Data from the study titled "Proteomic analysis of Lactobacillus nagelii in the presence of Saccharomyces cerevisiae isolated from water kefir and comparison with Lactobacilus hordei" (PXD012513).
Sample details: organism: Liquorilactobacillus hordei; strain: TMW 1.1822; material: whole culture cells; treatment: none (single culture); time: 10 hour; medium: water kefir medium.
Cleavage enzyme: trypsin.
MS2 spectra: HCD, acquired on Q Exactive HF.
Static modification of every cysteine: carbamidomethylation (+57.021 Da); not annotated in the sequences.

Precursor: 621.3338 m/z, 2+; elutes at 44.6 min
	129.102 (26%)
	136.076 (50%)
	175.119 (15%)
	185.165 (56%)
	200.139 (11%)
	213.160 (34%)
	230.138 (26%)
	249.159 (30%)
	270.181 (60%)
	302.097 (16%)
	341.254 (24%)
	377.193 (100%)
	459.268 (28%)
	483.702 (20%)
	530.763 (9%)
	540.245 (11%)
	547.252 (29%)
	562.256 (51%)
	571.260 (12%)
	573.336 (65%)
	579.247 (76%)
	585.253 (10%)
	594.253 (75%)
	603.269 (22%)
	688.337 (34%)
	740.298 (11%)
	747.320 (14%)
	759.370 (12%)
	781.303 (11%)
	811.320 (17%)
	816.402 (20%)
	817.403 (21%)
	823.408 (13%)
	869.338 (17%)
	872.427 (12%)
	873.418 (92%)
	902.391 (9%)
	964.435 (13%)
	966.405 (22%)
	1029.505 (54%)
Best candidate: VIGVGGAGGN[Deamidated]AVNR, probability 90%
PTMs: deamidation on N10
Calculated mass: 1240.6524 Da
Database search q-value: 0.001
Residues the ladder does not order: V1-I2, G8-N10, A11-N13
Annotated peaks: 175.119 y1, 185.165 a2, 213.160 b2, 270.181 b3, 459.268 y4, 688.337 y7, 759.370 y8, 816.402 y9, 817.403 y9 13C, 873.418 y10, 1029.505 y12